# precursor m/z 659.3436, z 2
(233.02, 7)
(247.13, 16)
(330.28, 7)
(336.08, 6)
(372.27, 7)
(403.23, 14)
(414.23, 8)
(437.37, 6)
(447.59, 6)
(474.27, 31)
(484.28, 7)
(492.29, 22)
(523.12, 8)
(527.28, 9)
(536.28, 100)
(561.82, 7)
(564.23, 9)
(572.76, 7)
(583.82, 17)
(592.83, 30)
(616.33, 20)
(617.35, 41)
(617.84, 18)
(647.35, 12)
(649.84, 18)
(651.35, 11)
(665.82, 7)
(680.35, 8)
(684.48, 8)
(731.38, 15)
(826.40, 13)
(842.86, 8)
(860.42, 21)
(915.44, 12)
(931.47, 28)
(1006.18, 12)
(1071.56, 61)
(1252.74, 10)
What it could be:
1. TTAIAEAWARLD (secure)
PTMs: none
Formula: C58H92N16O19
Theoretical neutral mass: 1316.6725 Da
Precursor mass error: +0.1 ppm
Backbone bonds with an ion: 7 of 11
Order not shown by the fragments: T1-I4, A7-W8
Peak assignments: 247.13 (y2), 403.23 (y3), 414.23 (WAR internal), 474.27 (y4), 527.28 (b10-H2O(2+)), 536.28 (b10(2+)), 583.82 (b11-H2O(2+)), 592.83 (b11(2+)), 731.38 (y6), 826.40 (b8-H2O), 860.42 (y7), 915.44 (b9), 931.47 (y8), 1071.56 (b10)

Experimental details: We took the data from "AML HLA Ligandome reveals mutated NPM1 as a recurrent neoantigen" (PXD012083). The sample derives from Homo sapiens. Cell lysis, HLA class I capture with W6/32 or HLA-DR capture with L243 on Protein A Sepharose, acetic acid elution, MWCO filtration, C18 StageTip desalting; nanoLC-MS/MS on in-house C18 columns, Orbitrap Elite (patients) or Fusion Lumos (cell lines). The sample: material: peripheral blood mononuclear cells; clinical group: acute myeloid leukemia; extract: HLA-bound peptides (immunoprecipitation). Measurement was carried out with no protease digestion. Fragmentation technique: CID.